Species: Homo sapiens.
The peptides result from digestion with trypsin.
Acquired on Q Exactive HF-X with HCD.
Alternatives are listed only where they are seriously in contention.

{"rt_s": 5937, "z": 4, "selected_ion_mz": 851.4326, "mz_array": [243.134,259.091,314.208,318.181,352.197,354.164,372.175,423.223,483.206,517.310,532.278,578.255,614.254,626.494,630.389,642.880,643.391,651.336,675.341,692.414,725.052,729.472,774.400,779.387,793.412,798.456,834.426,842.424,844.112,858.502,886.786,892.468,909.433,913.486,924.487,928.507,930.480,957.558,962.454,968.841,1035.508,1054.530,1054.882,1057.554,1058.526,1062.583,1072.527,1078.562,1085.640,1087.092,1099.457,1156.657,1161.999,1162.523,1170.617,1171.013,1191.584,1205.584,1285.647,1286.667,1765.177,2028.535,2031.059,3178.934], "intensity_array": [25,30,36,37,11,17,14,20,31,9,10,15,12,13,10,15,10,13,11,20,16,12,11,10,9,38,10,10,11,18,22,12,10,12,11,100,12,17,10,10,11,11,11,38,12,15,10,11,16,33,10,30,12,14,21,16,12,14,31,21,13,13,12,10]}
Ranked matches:
* ELEEMIENLEPHIDDPDVKAQVEVLSAALR: 98%
Monoisotopic mass: 3401.7025 Da | Matched intensity: 36% | Bond coverage: 16 of 29 | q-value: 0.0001 | Protein's organism: Homo sapiens | Order not fixed by the main ion series: E1-L2, E4-M5, E7-E10, P11-I13, P16-D17, S26-R30
Peak assignments: 517.31 is y5 | 630.39 is y6 +L | 729.47 is y7 +V | 858.50 is y8 +E | 957.56 is y9 +V | 1085.64 is y10 +Q | 1156.66 is y11 +A | 642.88 is y12^2 +K | 692.41 is y13^2 +V | 798.46 is y15^2 +PD | 913.49 is y17^2 +DD | 1087.09 is y20^2 +PHI | 725.05 is y20^3 | 886.79 is y24^3 | 924.49 is y25^3 +I | 243.13 is b2 +EL | 372.18 is b3 +E | 1078.56 is y20-NH3^2 | 354.16 is b3-H2O | 483.21 is b4-H2O | 614.25 is b5-H2O | 578.26 is int(PHIDD)